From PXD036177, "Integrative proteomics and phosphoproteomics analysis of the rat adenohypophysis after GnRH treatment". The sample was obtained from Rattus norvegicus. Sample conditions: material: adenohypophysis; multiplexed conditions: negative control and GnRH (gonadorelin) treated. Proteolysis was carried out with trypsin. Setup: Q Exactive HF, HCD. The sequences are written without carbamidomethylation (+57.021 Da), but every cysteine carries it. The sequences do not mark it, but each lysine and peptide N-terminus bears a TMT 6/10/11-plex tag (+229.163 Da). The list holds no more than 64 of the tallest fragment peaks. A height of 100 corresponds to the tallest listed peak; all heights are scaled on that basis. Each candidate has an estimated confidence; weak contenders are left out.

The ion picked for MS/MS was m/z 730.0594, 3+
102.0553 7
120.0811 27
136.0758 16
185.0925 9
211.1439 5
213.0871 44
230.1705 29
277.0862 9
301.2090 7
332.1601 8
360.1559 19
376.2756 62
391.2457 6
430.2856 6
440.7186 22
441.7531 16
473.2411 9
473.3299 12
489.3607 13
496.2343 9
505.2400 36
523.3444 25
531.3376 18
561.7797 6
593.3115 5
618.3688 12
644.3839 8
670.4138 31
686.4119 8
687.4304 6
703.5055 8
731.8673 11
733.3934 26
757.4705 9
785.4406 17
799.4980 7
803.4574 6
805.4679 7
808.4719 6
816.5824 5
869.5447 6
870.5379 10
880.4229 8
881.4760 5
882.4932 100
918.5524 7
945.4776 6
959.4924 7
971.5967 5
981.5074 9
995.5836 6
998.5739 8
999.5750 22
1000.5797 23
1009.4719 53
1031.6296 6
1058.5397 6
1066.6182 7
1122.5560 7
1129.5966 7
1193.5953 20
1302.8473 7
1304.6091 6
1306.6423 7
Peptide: TSISDM[Oxidation]ELALPDFFK
ID confidence: 99%
Competing matches: n/a
Monoisotopic mass: 2187.1539 Da
Mass error: +1.1 ppm
Cleavages seen: 12 of 14
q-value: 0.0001
Precursor neutral mass: 2187.156 Da
Order not shown by the fragments: T1-I3
Matched peaks: 102.0553: imm(E); 120.0811: imm(F); 185.0925: internal-PD-CO; 211.1439: internal-LP; 213.0871: internal-PD; 230.1705: tag ion; 277.0862: internal-M[Oxidation]E; 360.1559: internal-PDF; 376.2756: y1+; 441.7531: y5++; 473.2411: internal-LPDF; 523.3444: y2+; 531.3376: b3+; 618.3688: b4+; 670.4138: y3+; 733.3934: b5+; 785.4406: y4+; 880.4229: b6+; 882.4932: y5+; 945.4776: b7-CH4SO+; 995.5836: y6+; 1009.4719: b7+; 1066.6182: y7+; 1122.5560: b8+; 1129.5966: b9-CH4SO+; 1193.5953: b9+
Probable second peptide in the scan: ATELLTLLK (2+, m/z 730.48): 489.3607: y2+; 644.3839: b4+; 757.4705: b5+; 816.5824: y5+; 971.5967: b7+